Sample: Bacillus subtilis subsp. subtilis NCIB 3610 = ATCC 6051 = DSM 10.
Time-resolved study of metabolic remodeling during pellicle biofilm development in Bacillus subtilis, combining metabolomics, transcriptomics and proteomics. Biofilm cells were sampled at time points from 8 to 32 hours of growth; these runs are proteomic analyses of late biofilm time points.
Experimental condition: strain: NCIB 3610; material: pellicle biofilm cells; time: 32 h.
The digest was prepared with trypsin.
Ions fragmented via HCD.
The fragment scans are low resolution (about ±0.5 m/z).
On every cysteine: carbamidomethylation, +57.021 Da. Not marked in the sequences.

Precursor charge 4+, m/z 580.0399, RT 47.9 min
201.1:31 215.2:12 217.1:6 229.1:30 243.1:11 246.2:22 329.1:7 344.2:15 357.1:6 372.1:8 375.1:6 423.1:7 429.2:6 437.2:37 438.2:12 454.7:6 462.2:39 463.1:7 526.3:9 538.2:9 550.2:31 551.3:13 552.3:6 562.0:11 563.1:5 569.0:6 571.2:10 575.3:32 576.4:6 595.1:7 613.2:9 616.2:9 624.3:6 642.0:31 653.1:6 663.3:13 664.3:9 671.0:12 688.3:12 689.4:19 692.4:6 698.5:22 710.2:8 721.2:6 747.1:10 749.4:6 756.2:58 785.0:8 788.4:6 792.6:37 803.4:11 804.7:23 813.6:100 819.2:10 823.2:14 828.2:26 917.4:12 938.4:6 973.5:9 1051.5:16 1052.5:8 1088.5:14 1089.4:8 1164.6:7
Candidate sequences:
* SIQVGSHFHFAEAN[Deamidated]GALLFDR, probability 65%
* SIQ[Deamidated]VGSHFHFAEANGALLFDR, probability 25%
Peaks accounted for under the best match:
- 201.1: b2
- 329.1: b3
- 437.2: y3
- 438.2: y3 iso1
- 550.2: y4
- 551.3: y4 iso1
- 562.0: b10-H2O++
- 571.2: b10++
- 663.3: y5
- 671.0: b12++
- 792.6: b15++
- 804.7: y14++
- 828.2: b16++ or a8
- 917.4: y16++